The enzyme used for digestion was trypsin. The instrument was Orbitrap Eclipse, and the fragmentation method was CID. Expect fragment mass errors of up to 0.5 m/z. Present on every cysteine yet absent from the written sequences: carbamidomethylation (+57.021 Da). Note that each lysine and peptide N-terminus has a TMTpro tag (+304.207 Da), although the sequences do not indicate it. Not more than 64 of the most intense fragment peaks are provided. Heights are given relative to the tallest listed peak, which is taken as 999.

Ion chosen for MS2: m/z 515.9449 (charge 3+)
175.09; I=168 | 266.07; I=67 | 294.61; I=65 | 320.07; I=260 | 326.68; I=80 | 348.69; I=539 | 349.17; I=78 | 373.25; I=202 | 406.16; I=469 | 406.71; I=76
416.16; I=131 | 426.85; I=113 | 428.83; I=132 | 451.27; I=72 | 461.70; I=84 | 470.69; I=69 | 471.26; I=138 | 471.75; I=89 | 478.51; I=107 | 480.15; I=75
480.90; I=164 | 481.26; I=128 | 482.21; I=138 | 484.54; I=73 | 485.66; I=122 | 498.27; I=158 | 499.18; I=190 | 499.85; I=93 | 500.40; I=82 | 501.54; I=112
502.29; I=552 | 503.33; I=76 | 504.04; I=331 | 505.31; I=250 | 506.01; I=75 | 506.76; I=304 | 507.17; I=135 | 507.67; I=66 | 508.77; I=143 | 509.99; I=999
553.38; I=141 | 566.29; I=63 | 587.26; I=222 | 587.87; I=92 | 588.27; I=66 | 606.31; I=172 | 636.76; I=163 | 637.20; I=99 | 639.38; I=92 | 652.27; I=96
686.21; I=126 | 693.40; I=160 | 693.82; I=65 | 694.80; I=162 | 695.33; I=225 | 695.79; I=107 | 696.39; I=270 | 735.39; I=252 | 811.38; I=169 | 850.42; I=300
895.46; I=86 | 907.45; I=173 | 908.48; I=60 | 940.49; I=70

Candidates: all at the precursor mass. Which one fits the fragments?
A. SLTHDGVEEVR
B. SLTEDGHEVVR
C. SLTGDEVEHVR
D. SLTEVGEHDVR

B (SLTEDGHEVVR). Per candidate, the matched b and y ions number 8 for A, 19 for B, 10 for C and 10 for D.

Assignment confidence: firm
Fragment annotation: 175.09 y1, 320.07 y5++, 348.69 y6++, 373.25 y3, 406.16 y7++, 470.69 y8++, 502.29 y4, 503.33 y4 M+1, 505.31 b2, 509.99 parent-H2O+++, 587.26 b8++, 606.31 b3, 636.76 b9++, 639.38 y5, 696.39 y6, 735.39 b4, 811.38 y7, 850.42 b5, 907.45 b6, 908.48 b6 M+1, 940.49 y8